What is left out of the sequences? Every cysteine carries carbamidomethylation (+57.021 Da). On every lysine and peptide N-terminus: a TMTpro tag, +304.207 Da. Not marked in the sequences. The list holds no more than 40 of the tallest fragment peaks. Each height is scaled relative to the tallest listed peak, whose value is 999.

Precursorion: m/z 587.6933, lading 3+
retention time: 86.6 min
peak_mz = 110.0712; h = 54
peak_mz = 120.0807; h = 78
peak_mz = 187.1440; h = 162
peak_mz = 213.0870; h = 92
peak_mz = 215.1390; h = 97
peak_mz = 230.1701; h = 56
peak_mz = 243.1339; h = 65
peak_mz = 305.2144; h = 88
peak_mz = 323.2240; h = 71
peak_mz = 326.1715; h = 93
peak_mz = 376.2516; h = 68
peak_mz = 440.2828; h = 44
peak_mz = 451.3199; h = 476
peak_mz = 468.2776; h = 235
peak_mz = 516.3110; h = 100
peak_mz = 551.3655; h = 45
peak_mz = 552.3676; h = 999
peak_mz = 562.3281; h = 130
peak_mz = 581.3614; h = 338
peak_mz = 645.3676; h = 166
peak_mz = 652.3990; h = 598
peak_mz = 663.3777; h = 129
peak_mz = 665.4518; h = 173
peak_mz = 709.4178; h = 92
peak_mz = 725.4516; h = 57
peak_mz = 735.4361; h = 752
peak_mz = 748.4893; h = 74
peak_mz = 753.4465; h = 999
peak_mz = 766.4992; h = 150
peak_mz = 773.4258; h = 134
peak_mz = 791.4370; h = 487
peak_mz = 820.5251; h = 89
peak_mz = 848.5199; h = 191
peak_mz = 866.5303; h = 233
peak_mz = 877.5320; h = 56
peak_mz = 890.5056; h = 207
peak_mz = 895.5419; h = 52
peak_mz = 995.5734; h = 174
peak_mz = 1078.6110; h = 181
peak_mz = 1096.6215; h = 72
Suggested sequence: YLATLETLTK (almost certain)
Formula: C69[13C]14H139N13[15N]4O23; Calculated monoisotopic mass: 1760.0581 Da; Precursor mass error: -0.0 ppm; Bond coverage: 9 of 9; Protein's organism: Rattus norvegicus; Precursor neutral mass: 1760.058 Da
Interpreted peaks: y1 at 451.3199, y2 at 552.3676, y3 at 665.4518, y4 at 766.4992, y5 at 895.5419, b1 at 468.2776, b2 at 581.3614, b3 at 652.3990, b4 at 753.4465, b5 at 866.5303, b6 at 995.5734, b7 at 1096.6215, y4-H2O at 748.4893, y5-H2O at 877.5320, b4-H2O at 735.4361, b5-H2O at 848.5199, b7-H2O at 1078.6110, a1 at 440.2828, a4 at 725.4516, int(TL-CO) at 187.1440, int(TL) at 215.1390, int(LE) at 243.1339, cleaved tag at 305.2144

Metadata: Species: Rattus norvegicus. Recorded for this sample: material: hippocampus; time: aged (70 weeks old at start); tmt mix: ethanol gavage and water gavage rats; fraction: 14. Proteins were cut into peptides with trypsin. Which instrument? Q Exactive HF.